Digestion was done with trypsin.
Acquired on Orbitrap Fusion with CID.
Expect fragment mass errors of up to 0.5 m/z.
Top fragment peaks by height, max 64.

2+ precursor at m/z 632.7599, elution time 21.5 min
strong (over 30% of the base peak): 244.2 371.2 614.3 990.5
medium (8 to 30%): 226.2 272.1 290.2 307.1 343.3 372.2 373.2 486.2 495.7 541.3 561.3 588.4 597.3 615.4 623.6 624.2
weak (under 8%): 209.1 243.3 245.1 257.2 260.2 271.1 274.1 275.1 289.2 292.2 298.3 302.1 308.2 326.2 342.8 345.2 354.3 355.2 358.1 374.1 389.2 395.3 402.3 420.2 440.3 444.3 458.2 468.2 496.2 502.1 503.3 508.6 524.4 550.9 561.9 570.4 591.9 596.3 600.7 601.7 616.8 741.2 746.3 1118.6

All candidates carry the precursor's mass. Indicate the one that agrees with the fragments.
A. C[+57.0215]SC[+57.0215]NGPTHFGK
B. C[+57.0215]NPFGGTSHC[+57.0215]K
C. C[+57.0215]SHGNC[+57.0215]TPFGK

B (C[+57.0215]NPFGGTSHC[+57.0215]K). In terms of matched b and y ions, the counts are 3 for A, 10 for B and 5 for C.

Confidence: 99%
Annotation: {"257.2": "b2-H2O+", "275.1": "b2+", "289.2": "y2-H2O+", "290.2": "y2-NH3+", "307.1": "y2+", "354.3": "b3-H2O+", "355.2": "b3-NH3+", "444.3": "y3+", "495.7": "y9++", "502.1": "b4-NH3+", "623.6": "p-H2O++", "746.3": "y7+", "990.5": "y9+", "1118.6": "b10+"}